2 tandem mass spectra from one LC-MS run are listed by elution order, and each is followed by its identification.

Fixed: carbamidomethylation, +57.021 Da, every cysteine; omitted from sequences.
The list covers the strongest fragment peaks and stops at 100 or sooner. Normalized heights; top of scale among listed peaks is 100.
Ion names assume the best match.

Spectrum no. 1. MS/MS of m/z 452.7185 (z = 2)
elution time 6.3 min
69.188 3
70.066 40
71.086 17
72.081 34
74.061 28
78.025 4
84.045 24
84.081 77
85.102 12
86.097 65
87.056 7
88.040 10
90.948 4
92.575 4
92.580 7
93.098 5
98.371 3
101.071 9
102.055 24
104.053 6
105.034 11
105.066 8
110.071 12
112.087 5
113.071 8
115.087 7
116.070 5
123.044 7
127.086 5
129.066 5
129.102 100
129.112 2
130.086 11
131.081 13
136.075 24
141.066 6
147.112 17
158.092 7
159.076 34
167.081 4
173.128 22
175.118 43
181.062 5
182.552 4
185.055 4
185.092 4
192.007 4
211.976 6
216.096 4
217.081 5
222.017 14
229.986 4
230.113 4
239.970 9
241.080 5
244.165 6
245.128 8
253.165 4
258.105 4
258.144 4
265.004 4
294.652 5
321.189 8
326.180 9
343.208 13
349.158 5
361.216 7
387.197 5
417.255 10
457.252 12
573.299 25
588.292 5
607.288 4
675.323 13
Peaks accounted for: {"70.066": "Imm-P", "74.061": "a1", "87.056": "Imm-N", "104.053": "Imm-M", "112.087": "Imm-R-NH3", "129.112": "Imm-R", "131.081": "a2", "141.066": "b2-H2O", "158.092": "y1-NH3", "159.076": "b2", "175.118": "y1", "216.096": "internal-GAS", "230.113": "b3", "294.652": "y5++", "326.180": "y3-NH3", "343.208": "y3", "457.252": "y4", "588.292": "y5", "675.323": "y6"}
First choice: TGASMNPAR
Posterior probability: 99%
Next best: none
Elemental formula: C35H61N13O13S
Calculated monoisotopic mass: 903.4233 Da
Precursor mass error: -0.9 ppm
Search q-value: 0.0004
Cleavage: one end was not made by the enzyme

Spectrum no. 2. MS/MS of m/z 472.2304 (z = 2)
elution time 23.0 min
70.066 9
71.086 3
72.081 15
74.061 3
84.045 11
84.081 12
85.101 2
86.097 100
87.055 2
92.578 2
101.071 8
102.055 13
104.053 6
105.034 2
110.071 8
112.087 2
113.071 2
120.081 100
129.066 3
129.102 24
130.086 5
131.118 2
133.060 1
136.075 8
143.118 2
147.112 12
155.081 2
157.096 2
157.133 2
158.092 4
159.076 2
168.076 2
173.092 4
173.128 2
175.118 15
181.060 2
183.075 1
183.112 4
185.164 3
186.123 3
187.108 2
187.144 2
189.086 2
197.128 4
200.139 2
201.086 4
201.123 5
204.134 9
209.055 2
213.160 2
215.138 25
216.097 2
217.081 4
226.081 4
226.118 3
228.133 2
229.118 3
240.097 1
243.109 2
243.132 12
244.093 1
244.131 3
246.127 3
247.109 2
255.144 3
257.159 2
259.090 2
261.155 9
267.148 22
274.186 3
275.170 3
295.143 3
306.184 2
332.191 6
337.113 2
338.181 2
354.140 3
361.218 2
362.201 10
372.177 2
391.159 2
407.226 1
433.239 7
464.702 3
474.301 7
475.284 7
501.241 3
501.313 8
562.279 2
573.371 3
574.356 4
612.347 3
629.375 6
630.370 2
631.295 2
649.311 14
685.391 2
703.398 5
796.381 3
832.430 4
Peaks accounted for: {"74.061": "Imm-T", "84.045": "Imm-E-H2O", "84.081": "Imm-K-NH3", "102.055": "Imm-E", "120.081": "Imm-F", "129.102": "y1-H2O", "130.086": "y1-NH3", "147.112": "y1", "186.123": "y2-H2O", "187.108": "y2-NH3", "204.134": "y2", "257.159": "y3-H2O", "267.148": "a2", "275.170": "y3", "295.143": "b2", "332.191": "y4", "433.239": "y5", "562.279": "y6", "649.311": "y7", "796.381": "y8"}
First choice: FFSETGAGK
Posterior probability: 99%
Next best: none
Elemental formula: C43H62N10O14
Calculated monoisotopic mass: 942.4447 Da
Precursor mass error: +1.6 ppm
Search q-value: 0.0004
Cleavage: one end was not made by the enzyme

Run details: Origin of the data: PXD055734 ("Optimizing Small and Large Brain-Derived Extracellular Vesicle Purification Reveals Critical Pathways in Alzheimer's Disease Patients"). The biological material was derived from Homo sapiens. Equal vesicle numbers lysed in RIPA, reduced, alkylated and trypsin-digested by FASP, desalted on Evotips; Evosep One C18 15 SPD separation on Q Exactive, data-dependent top 10 HCD, label-free quantification with MaxQuant. Sample conditions: material: brain-derived extracellular vesicles (prefrontal cortex, post-mortem); clinical group: Alzheimer's disease; extract: enriched-large extracellular vesicles; brain dissociation enzyme: collagenase. Proteins were subjected to digestion with trypsin. Note that the data were acquired on Q Exactive with HCD fragmentation.